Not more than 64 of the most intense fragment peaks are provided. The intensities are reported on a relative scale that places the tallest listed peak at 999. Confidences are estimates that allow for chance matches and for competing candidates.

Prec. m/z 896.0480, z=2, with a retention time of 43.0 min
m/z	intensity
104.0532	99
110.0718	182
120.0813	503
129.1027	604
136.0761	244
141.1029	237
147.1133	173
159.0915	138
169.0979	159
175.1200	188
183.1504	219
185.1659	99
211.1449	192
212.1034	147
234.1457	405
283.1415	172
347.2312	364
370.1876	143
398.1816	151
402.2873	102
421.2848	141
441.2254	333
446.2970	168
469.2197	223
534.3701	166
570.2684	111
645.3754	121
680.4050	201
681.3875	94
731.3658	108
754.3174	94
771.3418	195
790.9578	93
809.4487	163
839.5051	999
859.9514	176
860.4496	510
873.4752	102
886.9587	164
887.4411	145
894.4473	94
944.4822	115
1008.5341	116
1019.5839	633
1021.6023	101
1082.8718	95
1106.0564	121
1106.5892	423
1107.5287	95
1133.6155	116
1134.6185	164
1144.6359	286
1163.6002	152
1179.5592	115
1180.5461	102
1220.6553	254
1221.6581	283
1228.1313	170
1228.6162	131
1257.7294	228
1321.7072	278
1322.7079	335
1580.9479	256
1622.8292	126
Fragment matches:
y15(2+): 839.5051
y10: 1144.6359
y14: 1580.9479
y11: 1257.7294
a2: 183.1504
b2: 211.1449
y1: 175.1200
b5: 534.3701
b4: 421.2848
y5: 645.3754
y7: 873.4752
Rank 1: IPPLILGTILDKVNER - confident
Chemical formula: C82H143N21O23
Theoretical neutral mass: 1790.0666 Da
Backbone bonds with an ion: 8 of 15
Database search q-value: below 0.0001
Protein match: Proteasome-activating nucleotidase (pan, Q6LWR0)
Order not shown by the fragments: P3-L4, G7-I9, L10-D11, K12-E15
Further peaks fit a co-eluting peptide: APGGWTSNPLESFVLSK/2 at m/z 895.47, with y1 147.1133, b2 169.0979, y2 234.1457, b4 283.1415, y3 347.2312, y4 446.2970, b5 469.2197, b6 570.2684, y6 680.4050, b8 771.3418, y7 809.4487, y9 1019.5839, y11 1220.6553, y12 1321.7072

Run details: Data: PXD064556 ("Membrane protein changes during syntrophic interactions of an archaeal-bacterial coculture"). Organisms in this study: Nitratidesulfovibrio vulgaris str. Hildenborough and Methanococcus maripaludis S2. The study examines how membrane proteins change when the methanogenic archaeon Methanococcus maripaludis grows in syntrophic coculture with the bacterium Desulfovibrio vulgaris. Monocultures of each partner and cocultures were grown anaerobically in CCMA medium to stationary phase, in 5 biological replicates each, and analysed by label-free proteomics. Recorded for this sample: material: whole cells; medium: CCMA medium, anaerobic, 37 °C; time: stationary phase. The digest was prepared with trypsin. Fragmentation by HCD; spectra measured on Orbitrap Exploris 480.